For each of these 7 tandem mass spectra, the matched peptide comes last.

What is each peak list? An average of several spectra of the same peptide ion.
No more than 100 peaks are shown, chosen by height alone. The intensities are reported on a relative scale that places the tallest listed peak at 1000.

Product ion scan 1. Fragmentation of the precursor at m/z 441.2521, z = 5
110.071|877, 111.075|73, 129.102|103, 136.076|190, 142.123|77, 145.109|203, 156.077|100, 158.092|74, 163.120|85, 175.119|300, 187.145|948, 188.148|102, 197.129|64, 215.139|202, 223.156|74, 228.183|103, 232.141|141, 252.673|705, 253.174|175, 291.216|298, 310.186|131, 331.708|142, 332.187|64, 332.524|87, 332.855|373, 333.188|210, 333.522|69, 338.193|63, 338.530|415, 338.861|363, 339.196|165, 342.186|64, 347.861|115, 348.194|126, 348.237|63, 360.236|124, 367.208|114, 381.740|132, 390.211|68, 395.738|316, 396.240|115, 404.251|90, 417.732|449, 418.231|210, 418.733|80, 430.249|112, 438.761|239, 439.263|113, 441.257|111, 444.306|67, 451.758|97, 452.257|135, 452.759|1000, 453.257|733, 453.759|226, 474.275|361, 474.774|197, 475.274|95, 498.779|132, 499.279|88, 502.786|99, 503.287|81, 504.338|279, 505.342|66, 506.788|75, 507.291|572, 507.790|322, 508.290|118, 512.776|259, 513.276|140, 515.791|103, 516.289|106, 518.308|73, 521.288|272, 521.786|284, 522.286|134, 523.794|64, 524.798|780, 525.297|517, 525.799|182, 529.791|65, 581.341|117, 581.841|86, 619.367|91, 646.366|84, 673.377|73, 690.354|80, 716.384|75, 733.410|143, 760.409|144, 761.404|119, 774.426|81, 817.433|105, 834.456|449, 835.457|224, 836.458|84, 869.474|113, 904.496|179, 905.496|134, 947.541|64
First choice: (itraq4)-STGK(itraq4)QNHITITNDK(itraq4)GR
Probability: 99%
Cleavages seen: 13 of 15
Residues whose order the peaks leave open: T2-G3, K14-G15
Ions assigned: H immonium 110.071; H immonium M+1 111.075; cleaved tag 145.109; y1-NH3+ 158.092; y1+ 175.119; internal-IT-CO 187.145; internal-IT-CO M+1 188.148; internal-IT-H2O 197.129; internal-IT 215.139; b1+ 232.141; y3++ 252.673; y3++ M+1 253.174; y4++ 310.186; b4++ 331.708; b7+++ 347.861; b7+++ M+1 348.194; y5++ 367.208; b3+ 390.211; b5++ 395.738; b5++ M+1 396.240; y6++ 417.732; y6++ M+1 418.231; y6++ M+2 418.733; p^5 441.257; b6++ 452.759; b6++ M+1 453.257; b6++ M+2 453.759; y7++ 474.275; y7++ M+1 474.774; y7++ M+2 475.274; y3+ 504.338; y3+ M+1 505.342; b7-NH3++ 512.776; b7-NH3++ M+1 513.276; y8-H2O++ 515.791; y8-NH3++ 516.289; b7++ 521.288; b7++ M+1 521.786; b7++ M+2 522.286; y8++ 524.798; y8++ M+1 525.297; y8++ M+2 525.799; y9++ 581.341; y9++ M+1 581.841; y4+ 619.367; y5-NH3+ 716.384; y5+ 733.410; y6-NH3+ 817.433; y6+ 834.456; y6+ M+1 835.457; y6+ M+2 836.458; y7+ 947.541

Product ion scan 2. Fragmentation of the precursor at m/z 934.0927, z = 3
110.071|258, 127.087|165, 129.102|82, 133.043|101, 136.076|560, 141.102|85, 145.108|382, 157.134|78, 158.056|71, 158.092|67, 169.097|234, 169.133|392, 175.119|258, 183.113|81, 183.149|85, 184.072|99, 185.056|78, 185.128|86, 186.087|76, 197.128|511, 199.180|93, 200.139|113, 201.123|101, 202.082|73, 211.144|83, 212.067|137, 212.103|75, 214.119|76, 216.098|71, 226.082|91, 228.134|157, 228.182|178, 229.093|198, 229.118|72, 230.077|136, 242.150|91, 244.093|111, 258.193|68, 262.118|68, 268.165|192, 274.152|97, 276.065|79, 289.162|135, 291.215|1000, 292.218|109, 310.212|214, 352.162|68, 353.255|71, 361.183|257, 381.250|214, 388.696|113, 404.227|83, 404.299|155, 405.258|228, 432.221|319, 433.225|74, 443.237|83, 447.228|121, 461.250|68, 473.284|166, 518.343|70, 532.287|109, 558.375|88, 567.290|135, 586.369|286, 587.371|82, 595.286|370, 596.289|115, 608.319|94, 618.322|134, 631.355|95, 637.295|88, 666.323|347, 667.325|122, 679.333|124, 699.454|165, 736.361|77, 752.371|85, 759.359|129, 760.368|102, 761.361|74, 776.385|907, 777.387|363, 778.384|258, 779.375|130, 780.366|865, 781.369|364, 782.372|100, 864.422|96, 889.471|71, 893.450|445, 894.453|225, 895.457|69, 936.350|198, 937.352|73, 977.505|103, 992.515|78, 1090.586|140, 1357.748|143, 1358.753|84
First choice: (itraq4)-MNSNDDDVNNVSDMINFISLENR
Probability: 90%
Cleavages seen: 5 of 22
Residues whose order the peaks leave open: M1-D7, V8-I15, N16-I18, S19-E21
Ions assigned: cleaved tag 145.108; y1-NH3+ 158.092; y1+ 175.119; y2+ 289.162; y5+ 618.322; b7+ 936.350; b7+ M+1 937.352; y8+ 992.515

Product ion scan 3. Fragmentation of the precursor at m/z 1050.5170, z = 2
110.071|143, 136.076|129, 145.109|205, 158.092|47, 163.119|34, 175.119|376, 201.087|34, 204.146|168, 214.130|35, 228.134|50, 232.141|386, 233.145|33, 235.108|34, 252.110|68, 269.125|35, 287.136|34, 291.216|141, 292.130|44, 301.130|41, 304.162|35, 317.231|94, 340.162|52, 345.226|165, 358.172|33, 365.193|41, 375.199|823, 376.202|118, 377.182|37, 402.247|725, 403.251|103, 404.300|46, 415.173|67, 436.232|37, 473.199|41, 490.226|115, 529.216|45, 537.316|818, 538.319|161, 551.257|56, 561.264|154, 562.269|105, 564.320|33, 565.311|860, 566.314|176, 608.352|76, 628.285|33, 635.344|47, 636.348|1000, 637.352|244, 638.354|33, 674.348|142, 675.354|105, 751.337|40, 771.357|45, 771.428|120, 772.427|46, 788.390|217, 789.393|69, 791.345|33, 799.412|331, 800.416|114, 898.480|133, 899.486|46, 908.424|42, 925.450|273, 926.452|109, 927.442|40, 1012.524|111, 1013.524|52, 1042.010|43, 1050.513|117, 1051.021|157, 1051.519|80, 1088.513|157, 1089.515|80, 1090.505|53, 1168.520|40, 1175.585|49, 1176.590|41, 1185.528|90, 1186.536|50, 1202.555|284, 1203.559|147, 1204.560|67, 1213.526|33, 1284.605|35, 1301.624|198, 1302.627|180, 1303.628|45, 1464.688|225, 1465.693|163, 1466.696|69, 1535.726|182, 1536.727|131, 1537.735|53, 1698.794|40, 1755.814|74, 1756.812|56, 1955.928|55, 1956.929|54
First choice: (itraq4)-SLGYAYVNYHNLADAER
Probability: 99%
Cleavages seen: 16 of 16
Residues whose order the peaks leave open: none
Ions assigned: H immonium 110.071; Y immonium 136.076; cleaved tag 145.109; y1-NH3+ 158.092; y1+ 175.119; internal-AE 201.087; a1+ 204.146; internal-NL 228.134; b1+ 232.141; b1+ M+1 233.145; internal-YA 235.108; internal-HN 252.110; y2-NH3+ 287.136; internal-GYA 292.130; internal-YH 301.130; y2+ 304.162; a2+ 317.231; b2+ 345.226; y3-NH3+ 358.172; internal-HNL 365.193; y3+ 375.199; y3+ M+1 376.202; internal-YVN 377.182; b3+ 402.247; b3+ M+1 403.251; internal-NYH 415.173; internal-HNLA 436.232; y4-NH3+ 473.199; y4+ 490.226; internal-NYHN 529.216; a4+ 537.316; a4+ M+1 538.319; y5+ 561.264; y5+ M+1 562.269; b4+ 565.311; b4+ M+1 566.314; a5+ 608.352; b5+ 636.348; b5+ M+1 637.352; b5+ M+2 638.354; y6+ 674.348; y6+ M+1 675.354; y7-NH3+ 771.357; a6+ 771.428; a6+ M+1 772.427; y7+ 788.390; y7+ M+1 789.393; b6+ 799.412; b6+ M+1 800.416; b7+ 898.480; b7+ M+1 899.486; y8-NH3+ 908.424; y8+ 925.450; y8+ M+1 926.452; y8+ M+2 927.442; b8+ 1012.524; b8+ M+1 1013.524; p-NH3++ 1042.010; p++ 1050.513; p++ M+1 1051.021; p++ M+2 1051.519; y9+ 1088.513; y9+ M+1 1089.515; y9+ M+2 1090.505; b9+ 1175.585; b9+ M+1 1176.590; y10-NH3+ 1185.528; y10-NH3+ M+1 1186.536; y10+ 1202.555; y10+ M+1 1203.559; y10+ M+2 1204.560; y11-NH3+ 1284.605; y11+ 1301.624; y11+ M+1 1302.627; y11+ M+2 1303.628; y12+ 1464.688; y12+ M+1 1465.693; y12+ M+2 1466.696; y13+ 1535.726; y13+ M+1 1536.727; y13+ M+2 1537.735; y14+ 1698.794; y15+ 1755.814; y15+ M+1 1756.812

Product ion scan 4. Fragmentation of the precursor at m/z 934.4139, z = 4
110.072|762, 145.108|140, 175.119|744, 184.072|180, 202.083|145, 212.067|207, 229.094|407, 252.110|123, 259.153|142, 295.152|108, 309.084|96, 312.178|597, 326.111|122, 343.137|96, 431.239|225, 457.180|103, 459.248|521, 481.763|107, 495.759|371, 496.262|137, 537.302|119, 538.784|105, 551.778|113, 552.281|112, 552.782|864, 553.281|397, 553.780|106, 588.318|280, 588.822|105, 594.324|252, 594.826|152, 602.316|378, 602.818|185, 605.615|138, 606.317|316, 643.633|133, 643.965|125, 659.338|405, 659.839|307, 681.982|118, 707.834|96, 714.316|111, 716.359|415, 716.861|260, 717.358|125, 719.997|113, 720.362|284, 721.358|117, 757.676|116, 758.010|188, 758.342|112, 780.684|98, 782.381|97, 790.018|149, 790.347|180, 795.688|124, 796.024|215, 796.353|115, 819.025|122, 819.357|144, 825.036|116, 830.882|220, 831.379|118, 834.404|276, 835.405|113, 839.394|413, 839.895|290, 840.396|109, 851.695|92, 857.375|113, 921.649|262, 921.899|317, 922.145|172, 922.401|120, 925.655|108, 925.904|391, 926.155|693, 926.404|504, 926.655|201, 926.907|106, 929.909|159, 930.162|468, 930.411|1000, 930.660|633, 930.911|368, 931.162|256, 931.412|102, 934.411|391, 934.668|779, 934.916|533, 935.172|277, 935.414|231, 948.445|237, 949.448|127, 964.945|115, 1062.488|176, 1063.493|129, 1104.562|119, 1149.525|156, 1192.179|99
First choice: (itraq4)-NNSK(itraq4)EENVNNMDHNNNNNSNSNNNNFFHR
Probability: 99%
Cleavages seen: 21 of 28
Residues whose order the peaks leave open: N2-E5, M11-D12, S19-N20
Ions assigned: H immonium 110.072; cleaved tag 145.108; y1+ 175.119; internal-NS-H2O 184.072; internal-NS 202.083; internal-NN 229.094; internal-HN 252.110; b1+ 259.153; y2-NH3+ 295.152; y2+ 312.178; internal-NNN 343.137; b5++ 431.239; internal-NNNN 457.180; y3+ 459.248; b6++ 495.759; b6++ M+1 496.262; b7++ 552.782; b7++ M+1 553.281; b7++ M+2 553.780; b8++ 602.316; b8++ M+1 602.818; b13+++ 605.615; y4+ 606.317; b14+++ 643.633; b14+++ M+1 643.965; b9++ 659.338; b9++ M+1 659.839; b10++ 716.359; b10++ M+1 716.861; b10++ M+2 717.358; y5+ 720.362; y5+ M+1 721.358; b17+++ 757.676; b17+++ M+1 758.010; b17+++ M+2 758.342; b18+++ 795.688; b18+++ M+1 796.024; b18+++ M+2 796.353; b12-NH3++ 830.882; b12-NH3++ M+1 831.379; y6+ 834.404; y6+ M+1 835.405; b12++ 839.394; b12++ M+1 839.895; b12++ M+2 840.396; p-H2O++++ 929.909; p-NH3++++ 930.162; p-NH3++++ M+1 930.411; p-NH3++++ M+2 930.660; p-NH3++++ M+3 930.911; p++++ 934.411; p++++ M+1 934.668; p++++ M+2 934.916; p++++ M+3 935.172; y7+ 948.445; y7+ M+1 949.448; b14++ 964.945; y8+ 1062.488; y8+ M+1 1063.493; b7+ 1104.562; y9+ 1149.525

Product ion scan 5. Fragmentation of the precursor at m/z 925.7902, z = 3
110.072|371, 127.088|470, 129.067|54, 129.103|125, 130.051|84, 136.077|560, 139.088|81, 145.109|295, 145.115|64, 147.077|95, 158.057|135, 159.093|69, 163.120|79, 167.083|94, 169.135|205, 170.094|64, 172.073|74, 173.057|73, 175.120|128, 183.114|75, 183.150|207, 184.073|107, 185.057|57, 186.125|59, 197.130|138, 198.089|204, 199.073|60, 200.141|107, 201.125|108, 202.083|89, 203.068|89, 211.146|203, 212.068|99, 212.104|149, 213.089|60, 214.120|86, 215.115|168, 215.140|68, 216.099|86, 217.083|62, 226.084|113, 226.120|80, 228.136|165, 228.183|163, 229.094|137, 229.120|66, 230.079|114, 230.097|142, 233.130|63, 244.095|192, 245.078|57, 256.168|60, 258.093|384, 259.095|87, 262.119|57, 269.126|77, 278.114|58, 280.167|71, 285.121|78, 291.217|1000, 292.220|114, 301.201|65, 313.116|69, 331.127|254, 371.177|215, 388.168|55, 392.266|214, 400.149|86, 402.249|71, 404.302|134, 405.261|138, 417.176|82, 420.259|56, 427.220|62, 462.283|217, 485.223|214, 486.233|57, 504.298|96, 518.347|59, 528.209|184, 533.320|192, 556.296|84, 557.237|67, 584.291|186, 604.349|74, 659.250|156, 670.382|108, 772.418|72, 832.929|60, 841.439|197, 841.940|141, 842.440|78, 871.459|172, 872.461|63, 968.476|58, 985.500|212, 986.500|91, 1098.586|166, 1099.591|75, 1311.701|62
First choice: (itraq4)-S(ph)DQMVLPVPC(cam)LNVINGGSHAGNK(itraq4)
Probability: 90%
Cleavages seen: 10 of 22
Residues whose order the peaks leave open: S1-V8, P9-L11, N12-V13, G16-S18
Ions assigned: H immonium 110.072; cleaved tag 145.109; internal-GGS-H2O 184.073; internal-GGS 202.083; internal-NGG 229.094; y1+ 291.217; y1+ M+1 292.220; internal-PC(cam)L 371.177; internal-C(cam)LN 388.168; y2+ 405.261; y3+ 462.283; internal-PC(cam)LN 485.223; internal-PC(cam)LN M+1 486.233; y4+ 533.320; internal-PC(cam)LNV 584.291; y5+ 670.382; y15-NH3++ 832.929; y15++ 841.439; y15++ M+1 841.940; y15++ M+2 842.440; y8+ 871.459; y8+ M+1 872.461; y9-NH3+ 968.476; y9+ 985.500; y9+ M+1 986.500; y10+ 1098.586; y10+ M+1 1099.591; y12+ 1311.701

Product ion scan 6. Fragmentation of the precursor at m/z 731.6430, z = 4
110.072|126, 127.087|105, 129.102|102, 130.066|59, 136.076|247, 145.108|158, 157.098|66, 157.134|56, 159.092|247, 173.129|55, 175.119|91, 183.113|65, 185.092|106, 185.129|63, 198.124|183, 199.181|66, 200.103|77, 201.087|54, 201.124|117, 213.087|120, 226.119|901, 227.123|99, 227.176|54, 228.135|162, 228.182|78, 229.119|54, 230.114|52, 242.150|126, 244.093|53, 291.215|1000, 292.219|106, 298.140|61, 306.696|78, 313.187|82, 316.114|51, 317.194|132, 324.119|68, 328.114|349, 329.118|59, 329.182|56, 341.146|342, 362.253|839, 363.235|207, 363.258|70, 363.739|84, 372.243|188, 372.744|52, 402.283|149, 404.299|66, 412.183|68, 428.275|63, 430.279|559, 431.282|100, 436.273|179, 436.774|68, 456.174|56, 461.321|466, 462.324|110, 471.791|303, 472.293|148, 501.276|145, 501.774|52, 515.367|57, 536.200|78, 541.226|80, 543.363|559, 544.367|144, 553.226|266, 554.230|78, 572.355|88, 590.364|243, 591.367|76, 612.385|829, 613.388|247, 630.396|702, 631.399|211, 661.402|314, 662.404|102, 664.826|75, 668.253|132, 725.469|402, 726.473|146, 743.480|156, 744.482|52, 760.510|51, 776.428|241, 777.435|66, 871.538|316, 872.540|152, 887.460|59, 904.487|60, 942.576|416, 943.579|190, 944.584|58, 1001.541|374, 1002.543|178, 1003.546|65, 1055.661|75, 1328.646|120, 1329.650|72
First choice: (itraq4)-TALLSIQALLSDPQPDDPQDAEVAK(itraq4)
Probability: 99%
Cleavages seen: 17 of 24
Residues whose order the peaks leave open: T1-A2, L10-Q14, P15-D17
Ions assigned: cleaved tag 145.108; internal-AL-CO 157.134; internal-LS-CO 173.129; internal-LS-H2O 183.113; internal-DP-CO 185.092; internal-AL 185.129; internal-PQ-CO 198.124; internal-LL-CO 199.181; internal-QA 200.103; internal-AE 201.087; internal-LS 201.124; internal-DP 213.087; internal-PQ 226.119; internal-PQ M+1 227.123; internal-LL 227.176; internal-EV 229.119; internal-IQ 242.150; internal-QD 244.093; y1+ 291.215; y1+ M+1 292.219; internal-IQA 313.187; internal-DAE 316.114; b2+ 317.194; internal-PDD 328.114; internal-PDD M+1 329.118; internal-SIQ 329.182; internal-DPQ 341.146; y2+ 362.253; y2+ M+1 363.258; a3+ 402.283; internal-PQDA 412.183; b3+ 430.279; b3+ M+1 431.282; internal-QPDD 456.174; y3+ 461.321; y3+ M+1 462.324; y8++ 501.276; y8++ M+1 501.774; a4+ 515.367; internal-PQDAE 541.226; b4+ 543.363; b4+ M+1 544.367; internal-PQPDD 553.226; internal-PQPDD M+1 554.230; y4-H2O+ 572.355; y4+ 590.364; y4+ M+1 591.367; b5-H2O+ 612.385; b5-H2O+ M+1 613.388; b5+ 630.396; b5+ M+1 631.399; y5+ 661.402; y5+ M+1 662.404; y11++ 664.826; internal-PDDPQD 668.253; b6-H2O+ 725.469; b6-H2O+ M+1 726.473; b6+ 743.480; b6+ M+1 744.482; y6+ 776.428; y6+ M+1 777.435; b7+ 871.538; b7+ M+1 872.540; y7-NH3+ 887.460; y7+ 904.487; b8+ 942.576; b8+ M+1 943.579; b8+ M+2 944.584; y8+ 1001.541; y8+ M+1 1002.543; y8+ M+2 1003.546; b9+ 1055.661; y11+ 1328.646; y11+ M+1 1329.650

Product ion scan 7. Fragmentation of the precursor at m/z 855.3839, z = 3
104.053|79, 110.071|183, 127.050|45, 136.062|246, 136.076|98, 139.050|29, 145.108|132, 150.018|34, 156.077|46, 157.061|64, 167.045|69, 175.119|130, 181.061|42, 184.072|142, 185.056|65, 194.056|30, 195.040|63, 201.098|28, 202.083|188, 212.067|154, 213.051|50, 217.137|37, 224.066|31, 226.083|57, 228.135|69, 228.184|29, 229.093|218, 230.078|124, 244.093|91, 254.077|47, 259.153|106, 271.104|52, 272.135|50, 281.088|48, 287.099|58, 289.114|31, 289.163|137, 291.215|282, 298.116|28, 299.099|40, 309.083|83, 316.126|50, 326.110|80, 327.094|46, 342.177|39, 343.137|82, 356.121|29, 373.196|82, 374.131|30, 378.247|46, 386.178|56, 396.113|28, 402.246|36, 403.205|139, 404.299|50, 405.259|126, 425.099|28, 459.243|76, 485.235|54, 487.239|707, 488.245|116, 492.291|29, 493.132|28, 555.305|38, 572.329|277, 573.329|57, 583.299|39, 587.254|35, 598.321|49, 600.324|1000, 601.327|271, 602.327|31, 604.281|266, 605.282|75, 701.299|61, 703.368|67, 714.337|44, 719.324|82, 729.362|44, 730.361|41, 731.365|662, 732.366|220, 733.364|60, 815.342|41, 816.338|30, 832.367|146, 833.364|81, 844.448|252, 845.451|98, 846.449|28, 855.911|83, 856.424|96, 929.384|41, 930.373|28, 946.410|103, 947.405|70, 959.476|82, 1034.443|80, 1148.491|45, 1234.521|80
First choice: (itraq4)-NNNIMINGNSNSNSNNNSNNNR
Probability: 99%
Cleavages seen: 13 of 21
Residues whose order the peaks leave open: N7-N11, S12-S14, S18-N19
Ions assigned: M immonium 104.053; cleaved tag 145.108; y1+ 175.119; internal-NS-H2O 184.072; internal-NN-CO 201.098; internal-NS 202.083; internal-NI 228.135; internal-NN 229.093; b1+ 259.153; internal-SNS-H2O 271.104; y2-NH3+ 272.135; internal-SNS 289.114; y2+ 289.163; internal-NSN-H2O 298.116; internal-NSN 316.126; internal-NNI 342.177; internal-NNN 343.137; b2+ 373.196; y3-NH3+ 386.178; y3+ 403.205; a3+ 459.243; b3+ 487.239; b3+ M+1 488.245; a4+ 572.329; a4+ M+1 573.329; b4-NH3+ 583.299; y5-NH3+ 587.254; b4+ 600.324; b4+ M+1 601.327; b4+ M+2 602.327; y5+ 604.281; y5+ M+1 605.282; y6-NH3+ 701.299; a5+ 703.368; b5-NH3+ 714.337; b5+ 731.365; b5+ M+1 732.366; b5+ M+2 733.364; y7-NH3+ 815.342; y7-NH3+ M+1 816.338; y7+ 832.367; y7+ M+1 833.364; b6+ 844.448; b6+ M+1 845.451; b6+ M+2 846.449; y8-NH3+ 929.384; y8-NH3+ M+1 930.373; y8+ 946.410; y8+ M+1 947.405; y11+ 1234.521

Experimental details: This one is from Plasmodium falciparum. Fragmentation by HCD.